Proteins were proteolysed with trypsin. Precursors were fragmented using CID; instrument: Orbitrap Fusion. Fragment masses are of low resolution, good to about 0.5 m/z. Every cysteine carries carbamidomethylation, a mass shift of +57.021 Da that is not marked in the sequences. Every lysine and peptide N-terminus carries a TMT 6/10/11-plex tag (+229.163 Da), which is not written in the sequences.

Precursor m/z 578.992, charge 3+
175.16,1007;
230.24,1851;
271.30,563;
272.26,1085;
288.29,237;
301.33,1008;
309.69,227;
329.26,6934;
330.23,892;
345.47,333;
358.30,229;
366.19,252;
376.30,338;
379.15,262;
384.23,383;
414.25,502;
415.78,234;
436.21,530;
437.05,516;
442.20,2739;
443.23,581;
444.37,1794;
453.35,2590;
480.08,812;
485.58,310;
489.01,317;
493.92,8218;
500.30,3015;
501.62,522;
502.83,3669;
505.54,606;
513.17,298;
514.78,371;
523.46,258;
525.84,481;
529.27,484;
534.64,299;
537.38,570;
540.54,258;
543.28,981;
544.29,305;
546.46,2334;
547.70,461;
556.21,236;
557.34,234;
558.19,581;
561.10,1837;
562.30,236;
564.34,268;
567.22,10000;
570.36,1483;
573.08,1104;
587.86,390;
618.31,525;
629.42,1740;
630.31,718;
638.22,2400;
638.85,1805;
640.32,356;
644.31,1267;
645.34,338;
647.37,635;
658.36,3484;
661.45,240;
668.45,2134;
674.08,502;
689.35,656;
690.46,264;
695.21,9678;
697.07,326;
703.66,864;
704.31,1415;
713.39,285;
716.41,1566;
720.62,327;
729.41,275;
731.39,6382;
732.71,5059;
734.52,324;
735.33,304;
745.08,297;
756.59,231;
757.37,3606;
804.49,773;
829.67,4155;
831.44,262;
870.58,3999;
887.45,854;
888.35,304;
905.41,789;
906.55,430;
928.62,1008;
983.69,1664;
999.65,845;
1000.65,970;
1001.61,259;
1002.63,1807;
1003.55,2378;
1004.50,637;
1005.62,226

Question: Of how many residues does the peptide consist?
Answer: 14 amino acid residues.

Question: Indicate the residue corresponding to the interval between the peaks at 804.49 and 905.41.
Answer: The difference is 100.92, which corresponds to threonine (T), residue mass 101.05.

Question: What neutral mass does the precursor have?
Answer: 1733.954 Da, calculated as (m/z − 1.00728) × 3.

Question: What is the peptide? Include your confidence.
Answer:
1. QFLADTVSTTLGPR | high

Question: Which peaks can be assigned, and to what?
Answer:
| m/z | ion |
|---|---|
| 695.21 | b11-H2O²⁺ |
| 493.92 | b7-H2O²⁺ |
| 329.26 | y3 |
| 731.39 | y7 |
| 732.71 | b12²⁺ |
| 502.83 | b7²⁺ |
| 442.20 | y4 |
| 453.35 | b6²⁺ |
| 546.46 | b8²⁺ |
| 704.31 | b11²⁺ |
| 644.31 | y6 |
| 573.08 | p-H2O³⁺ |
| 272.26 | y2 |
| 175.16 | y1 |
| 543.28 | y5 |
| 887.45 | b6-H2O |
| 905.41 | b6 |
| 804.49 | b5 |
| 443.23 | y4+i |
| 618.31 | b3 |
| 906.55 | b6+i |
| 645.34 | y6+i |
| 544.29 | y5+i |
| 888.35 | b6-H2O+i |
| 415.78 | y8²⁺ |
| 358.30 | b1 |